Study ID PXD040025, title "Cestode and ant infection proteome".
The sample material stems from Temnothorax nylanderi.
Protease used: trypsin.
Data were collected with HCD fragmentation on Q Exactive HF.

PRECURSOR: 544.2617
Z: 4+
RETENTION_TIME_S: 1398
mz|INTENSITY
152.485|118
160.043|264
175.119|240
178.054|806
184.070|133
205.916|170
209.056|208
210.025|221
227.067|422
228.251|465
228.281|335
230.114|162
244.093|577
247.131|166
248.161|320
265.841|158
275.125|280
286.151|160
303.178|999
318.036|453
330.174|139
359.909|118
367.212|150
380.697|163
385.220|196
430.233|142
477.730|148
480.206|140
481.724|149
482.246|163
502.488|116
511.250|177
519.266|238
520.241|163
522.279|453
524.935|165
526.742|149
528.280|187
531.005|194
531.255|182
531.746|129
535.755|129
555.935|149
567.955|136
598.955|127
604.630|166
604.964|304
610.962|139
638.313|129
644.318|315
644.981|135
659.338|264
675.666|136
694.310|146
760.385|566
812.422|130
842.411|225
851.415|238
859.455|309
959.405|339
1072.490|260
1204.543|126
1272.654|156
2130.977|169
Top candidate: DQTQEERDEAIVTHHHTK [very high]
Elemental formula: C89H140N30O34
Matched intensity: 28%
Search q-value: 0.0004
Observed mass: 2173.018 Da
Residues the ladder does not order: D1-Q2, T3-Q4, E6-I11, T17-K18
Explained peaks:
* 244.093 = b2
* 760.385 = y6
* 522.279 = y4
* 227.067 = b2-NH3
* 248.161 = y2
* 859.455 = y7
* 659.338 = y5
* 851.415 = y14++
* 385.220 = y3
* 524.935 = y13+++
* 380.697 = y6++
* 367.212 = y3-H2O
* 430.233 = y7++
* 330.174 = y5++
* 567.955 = y14+++